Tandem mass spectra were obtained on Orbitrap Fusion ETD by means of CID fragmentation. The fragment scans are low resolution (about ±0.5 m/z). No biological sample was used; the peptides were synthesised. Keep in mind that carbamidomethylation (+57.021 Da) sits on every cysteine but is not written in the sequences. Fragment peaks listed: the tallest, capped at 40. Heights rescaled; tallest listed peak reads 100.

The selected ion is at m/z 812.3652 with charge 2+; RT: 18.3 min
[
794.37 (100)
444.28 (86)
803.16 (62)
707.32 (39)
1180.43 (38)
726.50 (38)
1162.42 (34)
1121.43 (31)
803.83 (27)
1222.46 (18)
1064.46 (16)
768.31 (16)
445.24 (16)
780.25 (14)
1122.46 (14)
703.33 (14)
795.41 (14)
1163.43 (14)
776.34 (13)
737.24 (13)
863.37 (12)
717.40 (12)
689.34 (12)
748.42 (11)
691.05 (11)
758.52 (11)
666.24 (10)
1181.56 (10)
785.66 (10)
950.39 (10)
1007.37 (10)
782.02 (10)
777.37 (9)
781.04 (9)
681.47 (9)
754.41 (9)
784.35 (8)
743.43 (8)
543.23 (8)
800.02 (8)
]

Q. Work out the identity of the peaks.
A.
y4 444.28
y5 +V 543.23
y6 +C 703.33
y7 +C 863.37
y8 +S 950.39
y9 +G 1007.37
y10 +G 1064.46
y11 +G 1121.43
y12 +T 1222.46
y14²⁺ +GT 691.05
y15²⁺ +A 726.50
b13 1180.43
b13-H2O 1162.42
precursor-H2O²⁺ 803.16
y4 iso1 445.24
y11 iso1 1122.46
b13-H2O iso1 1163.43
b13 iso1 1181.56

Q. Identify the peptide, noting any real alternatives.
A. TAAGTTGGGSCCVPTAR
Match confidence: confident
Other candidates: nothing close

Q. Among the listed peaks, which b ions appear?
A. b13.

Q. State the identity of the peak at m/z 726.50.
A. m/z 726.50 is labelled y15²⁺, which refers to the last 15 residues (AGTTGGGSCCVPTAR), charge 2+.

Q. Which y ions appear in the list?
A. y4, y5, y6, y7, y8, y9, y10, y11, y12, y14 and y15.